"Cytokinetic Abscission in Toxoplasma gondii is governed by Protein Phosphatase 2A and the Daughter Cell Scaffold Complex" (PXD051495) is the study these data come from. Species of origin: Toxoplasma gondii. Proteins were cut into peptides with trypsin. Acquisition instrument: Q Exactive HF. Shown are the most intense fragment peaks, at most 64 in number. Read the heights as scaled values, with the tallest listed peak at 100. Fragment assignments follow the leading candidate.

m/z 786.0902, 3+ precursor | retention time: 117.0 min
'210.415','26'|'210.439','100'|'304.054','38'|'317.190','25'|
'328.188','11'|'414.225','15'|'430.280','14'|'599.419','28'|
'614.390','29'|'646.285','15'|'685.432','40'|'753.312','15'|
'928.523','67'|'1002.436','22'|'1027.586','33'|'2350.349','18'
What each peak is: 317.19: y3, 430.28: y4, 614.39: y6, 685.43: y7, 928.52: y9, 1027.59: y10
Ranking:
- ITPGFSGAELENLVNEAALLAAR (confidence 0.90)
Molecular formula: C104H170N28O34
Theoretical neutral mass: 2355.2434 Da
Intensity explained: 42%
Bonds covered: 6 of 22
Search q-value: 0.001
Protein match: Membrane protein FtsH1 (TGME49_259260, S8F7C1)
Residues: 669-691
Organism: Toxoplasma gondii
Neutral mass: 2355.249 Da